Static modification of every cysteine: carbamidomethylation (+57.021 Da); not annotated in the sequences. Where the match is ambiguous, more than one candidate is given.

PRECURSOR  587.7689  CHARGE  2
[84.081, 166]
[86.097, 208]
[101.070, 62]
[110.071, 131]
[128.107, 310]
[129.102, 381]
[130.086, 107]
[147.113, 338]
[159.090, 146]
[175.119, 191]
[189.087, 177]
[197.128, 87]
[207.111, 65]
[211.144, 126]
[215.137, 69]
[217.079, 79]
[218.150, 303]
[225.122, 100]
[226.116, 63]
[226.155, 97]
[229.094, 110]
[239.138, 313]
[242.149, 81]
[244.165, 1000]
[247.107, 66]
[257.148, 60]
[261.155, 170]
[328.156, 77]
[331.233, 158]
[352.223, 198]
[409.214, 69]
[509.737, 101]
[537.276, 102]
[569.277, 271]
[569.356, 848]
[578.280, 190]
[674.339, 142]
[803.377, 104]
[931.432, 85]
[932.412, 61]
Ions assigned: 147.113 [y1 +K] | 261.155 [y2 +N] | 217.079 [b2 +SE] | 129.102 [y1-H2O] | 130.086 [y1-NH3] | 189.087 [a2] | 84.081 [Imm-K-NH3] | 86.097 [Imm-L/I] | 110.071 [Imm-H] | 159.090 [Imm-W]
Best hit: SEWM[Oxidation]NHINK
Confidence in the match: good, 90%
Not ruled out: -
Elemental formula: C50H75N15O16S
Calculated monoisotopic mass: 1173.5237 Da
Precursor mass error: -0.4 ppm
Backbone bonds with an ion: 3 of 8
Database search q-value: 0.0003
Protein match: Pleckstrin homology domain-containing family F member 2 (Plekhf2, Q91WB4)
Protein positions: 120-128
Species: Mus musculus

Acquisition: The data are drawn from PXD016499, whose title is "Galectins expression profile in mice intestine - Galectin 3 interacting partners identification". Species sampled: Mus musculus. The sample: strain: C57BL/6; material: jejunum enterocytes. The protease used was trypsin. MS/MS fragmentation: HCD.